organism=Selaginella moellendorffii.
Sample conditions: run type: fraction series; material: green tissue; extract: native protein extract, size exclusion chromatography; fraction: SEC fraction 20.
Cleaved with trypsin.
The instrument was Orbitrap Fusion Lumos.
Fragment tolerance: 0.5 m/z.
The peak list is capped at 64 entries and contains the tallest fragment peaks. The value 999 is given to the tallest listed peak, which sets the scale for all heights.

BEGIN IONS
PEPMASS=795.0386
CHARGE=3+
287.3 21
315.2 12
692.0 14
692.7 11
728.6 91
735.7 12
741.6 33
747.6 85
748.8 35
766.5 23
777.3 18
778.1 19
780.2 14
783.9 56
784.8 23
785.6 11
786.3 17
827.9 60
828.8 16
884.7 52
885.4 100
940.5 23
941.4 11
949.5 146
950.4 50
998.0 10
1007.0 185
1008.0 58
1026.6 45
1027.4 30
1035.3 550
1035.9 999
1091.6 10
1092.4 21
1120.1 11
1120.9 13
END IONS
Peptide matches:
1. SGGIGDENSALTESDIEETFRR (0.90)
Elemental formula: C97H155N29O41
Monoisotopic mass: 2382.0935 Da
Error: +0.2 ppm
Share of listed intensity explained: 31%
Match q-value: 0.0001
Precursor neutral mass: 2382.094 Da
Stretches of unproven order: S1-I4, G5-D6, A10-R22
Peak identities: 783.9 is y13^2+; 827.9 is y14^2+; 884.7 is y15^2+; 949.5 is y16^2+; 1035.3 is y18^2+; 287.3 is a4